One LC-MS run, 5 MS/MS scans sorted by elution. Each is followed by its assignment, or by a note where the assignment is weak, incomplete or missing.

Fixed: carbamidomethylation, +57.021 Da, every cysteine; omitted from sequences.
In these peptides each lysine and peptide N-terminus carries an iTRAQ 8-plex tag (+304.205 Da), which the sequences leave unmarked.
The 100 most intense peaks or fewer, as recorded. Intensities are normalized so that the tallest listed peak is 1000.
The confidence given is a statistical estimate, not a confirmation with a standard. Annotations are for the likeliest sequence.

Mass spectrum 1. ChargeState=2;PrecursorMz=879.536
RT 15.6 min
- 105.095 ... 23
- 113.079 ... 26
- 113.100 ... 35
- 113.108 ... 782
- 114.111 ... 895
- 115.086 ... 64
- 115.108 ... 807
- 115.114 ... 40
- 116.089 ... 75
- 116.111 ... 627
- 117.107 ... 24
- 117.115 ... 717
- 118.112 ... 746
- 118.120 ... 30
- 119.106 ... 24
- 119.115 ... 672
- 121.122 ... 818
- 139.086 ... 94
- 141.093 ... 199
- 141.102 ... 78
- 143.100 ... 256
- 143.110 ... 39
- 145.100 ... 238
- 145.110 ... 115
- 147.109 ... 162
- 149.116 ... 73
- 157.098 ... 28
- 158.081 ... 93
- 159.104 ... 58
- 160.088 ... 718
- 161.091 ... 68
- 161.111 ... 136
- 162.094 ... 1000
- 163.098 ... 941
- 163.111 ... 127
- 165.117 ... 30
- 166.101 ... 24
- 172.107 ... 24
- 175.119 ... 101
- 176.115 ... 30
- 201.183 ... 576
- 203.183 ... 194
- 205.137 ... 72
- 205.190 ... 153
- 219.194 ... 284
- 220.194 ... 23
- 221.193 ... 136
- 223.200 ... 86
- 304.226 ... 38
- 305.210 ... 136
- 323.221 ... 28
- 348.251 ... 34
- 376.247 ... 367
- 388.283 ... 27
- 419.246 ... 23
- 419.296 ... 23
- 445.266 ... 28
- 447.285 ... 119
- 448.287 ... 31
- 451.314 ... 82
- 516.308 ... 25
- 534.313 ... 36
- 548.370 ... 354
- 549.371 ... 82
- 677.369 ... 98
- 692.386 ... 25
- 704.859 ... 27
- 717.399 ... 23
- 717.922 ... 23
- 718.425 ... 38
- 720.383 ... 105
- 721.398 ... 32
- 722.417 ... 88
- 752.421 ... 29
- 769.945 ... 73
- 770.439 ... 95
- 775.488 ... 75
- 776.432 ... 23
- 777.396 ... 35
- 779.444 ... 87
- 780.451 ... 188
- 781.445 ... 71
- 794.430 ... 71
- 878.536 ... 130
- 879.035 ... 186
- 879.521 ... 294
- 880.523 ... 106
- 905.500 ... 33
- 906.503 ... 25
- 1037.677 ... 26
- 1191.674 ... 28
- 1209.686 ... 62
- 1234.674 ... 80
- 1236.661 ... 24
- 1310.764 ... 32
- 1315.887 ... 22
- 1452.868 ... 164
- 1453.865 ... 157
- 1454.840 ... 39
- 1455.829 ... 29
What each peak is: 113.11 [reporter] | 114.11 [reporter] | 115.11 [reporter] | 115.11 [reporter] | 116.11 [reporter] | 117.11 [reporter] | 117.12 [reporter] | 118.11 [reporter] | 118.12 [reporter] | 119.11 [reporter] | 119.12 [reporter] | 121.12 [reporter] | 305.21 [tag ion] | 348.25 [a1] | 376.25 [b1] | 419.30 [a2] | 447.29 [b2] | 448.29 [b2 M+1] | 451.31 [y1] | 516.31 [b3-H2O] | 534.31 [b3] | 548.37 [y2] | 549.37 [y2 M+1] | 720.38 [b5] | 777.40 [b6] | 879.04 [precursor++] | 1037.68 [y4] | 1191.67 [b7-H2O] | 1209.69 [b7] | 1310.76 [y7]
Suggested sequence: AASGEGKPK as its M+1 isotope (99%)
Bonds covered: 7 of 8
Order not fixed by the main ion series: G4-E5

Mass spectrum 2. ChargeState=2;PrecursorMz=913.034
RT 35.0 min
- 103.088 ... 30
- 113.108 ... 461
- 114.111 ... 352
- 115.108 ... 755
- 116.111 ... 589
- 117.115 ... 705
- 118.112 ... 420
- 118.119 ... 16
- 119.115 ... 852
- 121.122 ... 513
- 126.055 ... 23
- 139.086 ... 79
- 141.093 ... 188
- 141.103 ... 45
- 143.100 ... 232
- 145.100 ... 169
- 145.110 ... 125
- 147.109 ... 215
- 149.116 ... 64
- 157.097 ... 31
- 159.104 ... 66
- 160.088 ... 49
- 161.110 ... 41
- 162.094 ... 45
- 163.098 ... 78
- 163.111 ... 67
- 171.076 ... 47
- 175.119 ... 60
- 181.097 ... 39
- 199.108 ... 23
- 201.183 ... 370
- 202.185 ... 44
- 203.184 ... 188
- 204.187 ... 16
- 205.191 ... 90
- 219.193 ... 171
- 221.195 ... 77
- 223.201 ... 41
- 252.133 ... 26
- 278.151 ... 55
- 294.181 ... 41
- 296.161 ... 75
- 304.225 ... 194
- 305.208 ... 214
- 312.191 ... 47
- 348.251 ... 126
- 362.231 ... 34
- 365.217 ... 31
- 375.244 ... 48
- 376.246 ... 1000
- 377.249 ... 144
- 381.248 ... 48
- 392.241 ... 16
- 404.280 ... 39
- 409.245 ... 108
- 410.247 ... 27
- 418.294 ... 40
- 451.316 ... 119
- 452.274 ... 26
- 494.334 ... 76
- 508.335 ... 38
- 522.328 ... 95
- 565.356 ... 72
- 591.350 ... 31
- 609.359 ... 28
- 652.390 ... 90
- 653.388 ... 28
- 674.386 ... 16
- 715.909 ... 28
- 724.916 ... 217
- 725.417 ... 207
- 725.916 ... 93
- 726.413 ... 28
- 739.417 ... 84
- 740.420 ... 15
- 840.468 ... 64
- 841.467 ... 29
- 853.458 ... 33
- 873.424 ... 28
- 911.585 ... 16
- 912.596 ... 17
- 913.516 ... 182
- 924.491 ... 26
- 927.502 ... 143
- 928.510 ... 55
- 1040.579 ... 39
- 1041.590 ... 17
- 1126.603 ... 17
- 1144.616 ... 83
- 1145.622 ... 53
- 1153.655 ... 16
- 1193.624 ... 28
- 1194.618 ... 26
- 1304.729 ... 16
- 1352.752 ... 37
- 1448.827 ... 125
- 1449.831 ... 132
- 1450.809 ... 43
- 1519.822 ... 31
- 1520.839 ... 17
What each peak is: 113.11 [reporter] | 114.11 [reporter] | 115.11 [reporter] | 116.11 [reporter] | 117.12 [reporter] | 118.11 [reporter] | 118.12 [reporter] | 119.12 [reporter] | 121.12 [reporter] | 294.18 [int(PTL-H2O)] | 296.16 [int(PPT)] | 305.21 [tag ion] | 312.19 [int(PTL)] | 348.25 [a1] | 376.25 [b1] | 377.25 [b1 M+1] | 409.25 [int(PPTL)] | 410.25 [int(PPTL) M+1] | 451.32 [y1] | 508.34 [y2] | 522.33 [int(PPTLL)] | 565.36 [y3] | 609.36 [int(PPTLLS)] | 652.39 [y4] | 653.39 [y4 M+1] | 715.91 [y12-H2O++] | 724.92 [y12++] | 725.42 [y12++ M+1] | 725.92 [y12++ M+2] | 726.41 [y12++ M+3] | 739.42 [y5] | 740.42 [y5 M+1] | 840.47 [y6] | 841.47 [y6 M+1] | 927.50 [y7] | 928.51 [y7 M+1] | 1040.58 [y8] | 1041.59 [y8 M+1] | 1153.66 [y9] | 1448.83 [y12] | 1449.83 [y12 M+1]
Suggested sequence: APPTLLSTSSGGK as its M+1 isotope (99%)
Bonds covered: 10 of 12
Order not fixed by the main ion series: P2-T4

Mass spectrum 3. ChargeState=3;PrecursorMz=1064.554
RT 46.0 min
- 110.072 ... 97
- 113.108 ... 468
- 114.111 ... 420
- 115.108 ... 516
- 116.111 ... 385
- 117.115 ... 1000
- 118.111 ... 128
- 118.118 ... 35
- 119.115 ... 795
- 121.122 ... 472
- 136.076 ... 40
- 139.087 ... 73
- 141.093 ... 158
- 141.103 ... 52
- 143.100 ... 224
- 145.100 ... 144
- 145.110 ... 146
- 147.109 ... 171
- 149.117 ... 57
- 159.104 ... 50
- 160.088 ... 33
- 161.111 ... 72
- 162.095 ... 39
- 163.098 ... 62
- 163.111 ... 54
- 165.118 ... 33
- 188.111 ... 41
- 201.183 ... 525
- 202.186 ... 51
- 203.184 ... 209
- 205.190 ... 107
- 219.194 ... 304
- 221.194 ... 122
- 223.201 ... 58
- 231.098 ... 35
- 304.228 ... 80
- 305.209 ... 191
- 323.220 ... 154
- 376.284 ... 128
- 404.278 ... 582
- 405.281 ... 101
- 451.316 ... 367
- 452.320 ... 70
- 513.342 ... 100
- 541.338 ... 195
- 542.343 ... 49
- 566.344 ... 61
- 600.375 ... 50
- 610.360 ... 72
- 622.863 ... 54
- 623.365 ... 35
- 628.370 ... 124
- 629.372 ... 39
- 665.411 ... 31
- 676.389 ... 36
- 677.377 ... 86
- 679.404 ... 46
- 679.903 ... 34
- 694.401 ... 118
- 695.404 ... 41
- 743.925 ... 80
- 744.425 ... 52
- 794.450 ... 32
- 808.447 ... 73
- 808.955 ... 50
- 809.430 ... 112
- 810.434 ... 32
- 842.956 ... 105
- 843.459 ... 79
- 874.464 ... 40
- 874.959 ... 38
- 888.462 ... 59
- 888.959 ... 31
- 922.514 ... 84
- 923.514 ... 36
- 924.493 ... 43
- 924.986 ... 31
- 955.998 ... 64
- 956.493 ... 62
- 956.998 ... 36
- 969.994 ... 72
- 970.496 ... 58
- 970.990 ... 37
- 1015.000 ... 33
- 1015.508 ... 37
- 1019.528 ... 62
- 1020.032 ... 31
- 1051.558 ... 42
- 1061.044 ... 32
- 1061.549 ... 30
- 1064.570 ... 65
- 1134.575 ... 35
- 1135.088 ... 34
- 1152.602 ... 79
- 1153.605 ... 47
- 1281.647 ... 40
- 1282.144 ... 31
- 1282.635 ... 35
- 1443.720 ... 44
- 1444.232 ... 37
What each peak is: 110.07 [H immonium] | 113.11 [reporter] | 114.11 [reporter] | 115.11 [reporter] | 116.11 [reporter] | 117.12 [reporter] | 118.11 [reporter] | 118.12 [reporter] | 119.12 [reporter] | 121.12 [reporter] | 305.21 [tag ion] | 451.32 [y1] | 452.32 [y1 M+1] | 566.34 [y2] | 676.39 [y3-H2O] | 677.38 [y3-NH3] | 694.40 [y3] | 695.40 [y3 M+1] | 924.49 [y13++]
Suggested sequence: LLDQGEDLRHGLETQVM[+15.9949]ELQN[+0.9840]K (30%) or something else (70%)

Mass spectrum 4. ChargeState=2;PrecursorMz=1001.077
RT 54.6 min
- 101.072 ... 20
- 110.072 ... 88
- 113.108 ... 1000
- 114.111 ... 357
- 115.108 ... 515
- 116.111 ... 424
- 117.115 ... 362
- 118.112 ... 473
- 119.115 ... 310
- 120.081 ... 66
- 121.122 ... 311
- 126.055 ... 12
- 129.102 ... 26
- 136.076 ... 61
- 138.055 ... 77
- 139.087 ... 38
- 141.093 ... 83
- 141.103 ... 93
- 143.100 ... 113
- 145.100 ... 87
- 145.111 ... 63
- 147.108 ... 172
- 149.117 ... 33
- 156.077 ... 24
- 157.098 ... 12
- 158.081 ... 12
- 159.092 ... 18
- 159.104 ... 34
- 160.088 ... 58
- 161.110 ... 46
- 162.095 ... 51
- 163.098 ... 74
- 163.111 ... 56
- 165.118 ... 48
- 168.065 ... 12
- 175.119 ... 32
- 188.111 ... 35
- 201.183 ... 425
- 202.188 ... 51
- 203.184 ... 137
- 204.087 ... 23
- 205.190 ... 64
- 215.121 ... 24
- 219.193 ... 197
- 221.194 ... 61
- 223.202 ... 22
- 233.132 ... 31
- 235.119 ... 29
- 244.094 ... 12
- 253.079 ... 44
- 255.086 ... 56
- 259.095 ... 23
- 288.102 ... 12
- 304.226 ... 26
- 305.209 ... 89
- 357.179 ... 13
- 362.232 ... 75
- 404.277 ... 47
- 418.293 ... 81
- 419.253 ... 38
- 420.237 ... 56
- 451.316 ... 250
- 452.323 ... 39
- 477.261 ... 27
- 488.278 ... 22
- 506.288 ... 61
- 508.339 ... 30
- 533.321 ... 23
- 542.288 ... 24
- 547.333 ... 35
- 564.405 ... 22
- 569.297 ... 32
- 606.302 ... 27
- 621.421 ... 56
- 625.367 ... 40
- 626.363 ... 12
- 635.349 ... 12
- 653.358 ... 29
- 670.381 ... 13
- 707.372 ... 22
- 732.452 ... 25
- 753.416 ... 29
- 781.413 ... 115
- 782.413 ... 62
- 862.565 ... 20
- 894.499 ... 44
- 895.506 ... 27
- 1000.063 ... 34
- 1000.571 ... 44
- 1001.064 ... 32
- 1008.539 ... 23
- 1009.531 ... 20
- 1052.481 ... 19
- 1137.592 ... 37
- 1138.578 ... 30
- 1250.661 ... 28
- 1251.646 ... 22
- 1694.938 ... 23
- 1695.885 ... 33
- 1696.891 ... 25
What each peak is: 101.07 [Q immonium] | 113.11 [reporter] | 114.11 [reporter] | 115.11 [reporter] | 116.11 [reporter] | 117.12 [reporter] | 118.11 [reporter] | 119.12 [reporter] | 121.12 [reporter] | 362.23 [b1] | 419.25 [b2] | 451.32 [y1] | 452.32 [y1 M+1] | 488.28 [b3-H2O] | 506.29 [b3] | 564.41 [y2] | 621.42 [y3] | 635.35 [b4-H2O] | 653.36 [b4] | 732.45 [y4-NH3] | 753.42 [a5] | 781.41 [b5] | 782.41 [b5 M+1] | 862.57 [y5] | 894.50 [b6] | 895.51 [b6 M+1] | 1008.54 [b7] | 1137.59 [b8] | 1250.66 [b9]
Suggested sequence: GGSFQLNELQGLK as its M+2 isotope (99%)
Bonds covered: 12 of 12
Order not fixed by the main ion series: none

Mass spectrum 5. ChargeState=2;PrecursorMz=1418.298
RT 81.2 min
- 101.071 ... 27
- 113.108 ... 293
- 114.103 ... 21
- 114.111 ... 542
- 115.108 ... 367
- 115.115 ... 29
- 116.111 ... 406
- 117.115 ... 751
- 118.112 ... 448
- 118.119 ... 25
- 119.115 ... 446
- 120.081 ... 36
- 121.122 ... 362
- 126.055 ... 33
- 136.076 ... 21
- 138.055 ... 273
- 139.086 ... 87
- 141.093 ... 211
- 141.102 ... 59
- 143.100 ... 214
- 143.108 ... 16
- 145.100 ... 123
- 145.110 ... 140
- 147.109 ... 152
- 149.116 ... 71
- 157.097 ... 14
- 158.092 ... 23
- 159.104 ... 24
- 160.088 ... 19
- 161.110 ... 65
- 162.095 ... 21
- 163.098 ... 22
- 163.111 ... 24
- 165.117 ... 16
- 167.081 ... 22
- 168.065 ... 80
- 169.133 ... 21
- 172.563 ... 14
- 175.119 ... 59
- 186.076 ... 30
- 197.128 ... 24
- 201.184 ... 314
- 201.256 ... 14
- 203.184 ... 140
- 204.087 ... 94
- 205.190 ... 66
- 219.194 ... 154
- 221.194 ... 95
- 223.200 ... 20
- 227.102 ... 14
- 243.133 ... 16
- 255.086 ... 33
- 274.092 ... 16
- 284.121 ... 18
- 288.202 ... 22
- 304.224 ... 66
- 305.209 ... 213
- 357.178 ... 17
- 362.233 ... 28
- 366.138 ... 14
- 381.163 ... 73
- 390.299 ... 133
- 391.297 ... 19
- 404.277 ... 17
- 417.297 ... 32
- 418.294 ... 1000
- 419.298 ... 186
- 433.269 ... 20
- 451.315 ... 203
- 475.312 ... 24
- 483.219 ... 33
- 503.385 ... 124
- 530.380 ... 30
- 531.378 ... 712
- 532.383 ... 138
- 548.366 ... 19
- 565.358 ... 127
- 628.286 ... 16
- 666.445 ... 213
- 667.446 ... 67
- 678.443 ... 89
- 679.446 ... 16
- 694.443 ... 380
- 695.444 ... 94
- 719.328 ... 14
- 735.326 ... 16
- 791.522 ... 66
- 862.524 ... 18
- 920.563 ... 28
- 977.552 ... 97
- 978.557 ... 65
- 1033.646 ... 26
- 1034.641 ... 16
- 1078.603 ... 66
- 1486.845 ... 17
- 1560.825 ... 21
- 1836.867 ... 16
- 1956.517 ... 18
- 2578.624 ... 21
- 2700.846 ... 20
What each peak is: 101.07 [Q immonium] | 113.11 [reporter] | 114.10 [reporter] | 114.11 [reporter] | 115.11 [reporter] | 115.12 [reporter] | 116.11 [reporter] | 117.12 [reporter] | 118.11 [reporter] | 118.12 [reporter] | 119.12 [reporter] | 121.12 [reporter] | 136.08 [Y immonium] | 157.10 [int(VG)] | 169.13 [int(PV-CO)] | 197.13 [int(PV)] | 243.13 [int(LE)] | 284.12 [int(PAD)] | 305.21 [tag ion] | 390.30 [a1] | 418.29 [b1] | 419.30 [b1 M+1] | 451.32 [y1] | 483.22 [int(PVGND)] | 503.39 [a2] | 531.38 [b2] | 532.38 [b2 M+1] | 565.36 [y2] | 666.45 [a3] | 667.45 [a3 M+1] | 678.44 [y3] | 679.45 [y3 M+1] | 694.44 [b3] | 695.44 [b3 M+1] | 791.52 [y4] | 862.52 [b5] | 920.56 [y5] | 977.55 [b6] | 978.56 [b6 M+1] | 1033.65 [y6] | 1034.64 [y6 M+1] | 1078.60 [b7] | 1486.85 [y10-NH3] | 1560.83 [b12]
Suggested sequence: LLYPADTPVGNDQLLEILNK as its M+1 isotope (55%) or LLYPADTPVGNDQ[+0.9840]LLEILNK (30%) or LLYPADTPVGN[+0.9840]DQLLEILNK (10%)
Deamidation and a 13C precursor both add about 1 Da.

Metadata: This sample is of Homo sapiens origin. Tissue ground in liquid nitrogen, extracted in SDS/DTT/Tris buffer at 95 °C with sonication, tryptic digestion, iTRAQ labelling, LC-MS/MS on a Q Exactive. The sample was digested using trypsin. Source instrument: Q Exactive.